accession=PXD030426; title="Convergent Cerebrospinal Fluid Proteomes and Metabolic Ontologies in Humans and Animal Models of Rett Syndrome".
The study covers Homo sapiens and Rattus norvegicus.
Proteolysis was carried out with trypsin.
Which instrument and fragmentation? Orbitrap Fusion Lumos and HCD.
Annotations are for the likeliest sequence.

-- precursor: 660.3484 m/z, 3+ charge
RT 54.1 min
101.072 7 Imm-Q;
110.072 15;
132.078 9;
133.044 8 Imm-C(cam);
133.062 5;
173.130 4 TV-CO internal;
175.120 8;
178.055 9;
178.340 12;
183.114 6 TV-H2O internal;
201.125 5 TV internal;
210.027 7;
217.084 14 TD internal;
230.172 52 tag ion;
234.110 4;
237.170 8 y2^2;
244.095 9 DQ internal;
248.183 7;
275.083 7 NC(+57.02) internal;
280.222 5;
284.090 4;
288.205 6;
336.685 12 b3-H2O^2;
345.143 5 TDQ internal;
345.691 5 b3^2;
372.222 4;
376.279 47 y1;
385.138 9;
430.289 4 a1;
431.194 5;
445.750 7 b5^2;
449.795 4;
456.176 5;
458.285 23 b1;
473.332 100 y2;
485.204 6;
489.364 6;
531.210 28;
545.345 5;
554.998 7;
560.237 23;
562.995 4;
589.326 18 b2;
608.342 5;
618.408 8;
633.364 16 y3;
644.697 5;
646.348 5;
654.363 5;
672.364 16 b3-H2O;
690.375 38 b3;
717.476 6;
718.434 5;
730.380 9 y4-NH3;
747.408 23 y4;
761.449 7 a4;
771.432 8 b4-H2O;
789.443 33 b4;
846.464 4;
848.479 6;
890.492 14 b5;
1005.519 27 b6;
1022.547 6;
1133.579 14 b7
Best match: (+229.16)-K(+100.02)MTVTDQVNC(+57.02)PK(+229.16) [0.90]
Calculated monoisotopic mass: 1978.0269 Da; Precursor error: -1.8 ppm; Bonds covered: 11 of 11; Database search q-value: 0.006; Protein match: Apolipoprotein D (APOD, P05090); Residues: 176-187; Organism: Homo sapiens; Measured neutral mass: 1978.023 Da; Order taken from the database: none